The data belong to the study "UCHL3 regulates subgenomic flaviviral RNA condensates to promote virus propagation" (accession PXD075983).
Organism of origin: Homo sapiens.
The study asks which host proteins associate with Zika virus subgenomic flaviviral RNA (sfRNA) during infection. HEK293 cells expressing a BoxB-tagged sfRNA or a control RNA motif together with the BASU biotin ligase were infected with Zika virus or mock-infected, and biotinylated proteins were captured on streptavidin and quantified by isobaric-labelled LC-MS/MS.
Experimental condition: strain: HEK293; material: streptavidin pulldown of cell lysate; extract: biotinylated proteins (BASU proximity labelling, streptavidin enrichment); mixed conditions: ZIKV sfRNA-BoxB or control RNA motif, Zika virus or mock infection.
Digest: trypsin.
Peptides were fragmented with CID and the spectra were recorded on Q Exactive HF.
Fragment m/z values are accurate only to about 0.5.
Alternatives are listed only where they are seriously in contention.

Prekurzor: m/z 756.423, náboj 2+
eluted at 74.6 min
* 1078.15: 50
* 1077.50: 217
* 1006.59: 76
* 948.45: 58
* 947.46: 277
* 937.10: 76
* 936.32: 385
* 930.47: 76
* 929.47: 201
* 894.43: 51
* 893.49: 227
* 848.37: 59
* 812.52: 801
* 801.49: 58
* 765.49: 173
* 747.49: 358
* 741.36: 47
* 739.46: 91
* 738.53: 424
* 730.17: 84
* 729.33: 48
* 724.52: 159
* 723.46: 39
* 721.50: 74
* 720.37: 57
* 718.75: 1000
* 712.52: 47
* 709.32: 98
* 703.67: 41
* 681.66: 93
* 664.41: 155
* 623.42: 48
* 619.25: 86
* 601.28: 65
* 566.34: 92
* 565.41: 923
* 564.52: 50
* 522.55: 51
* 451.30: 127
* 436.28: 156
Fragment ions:
451.30 y1 +K[+304.2071]
565.41 y2 +N
664.41 y3 +V
765.49 y4 +T
893.49 y5 +Q
1006.59 y6 +I
619.25 b5
848.37 b7 +QT
947.46 b8 +V
601.28 b5-H2O
729.33 b6-H2O
929.47 b8-H2O
747.49 parent-H2O^2
566.34 y2 iso1
894.43 y5 iso1
948.45 b8 iso1
Leading candidate: FQTEIQTVNK[+304.2071] [0.99]
PTMs: a TMTpro tag on K10 | Chemical formula: C61[13C]7H111N15[15N]2O21 | Cleavages seen: 6 of 9 | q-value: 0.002 | Source protein: Aspartate--tRNA ligase, cytoplasmic (DARS1, P14868) | Species: Homo sapiens | Observed mass: 1510.831 Da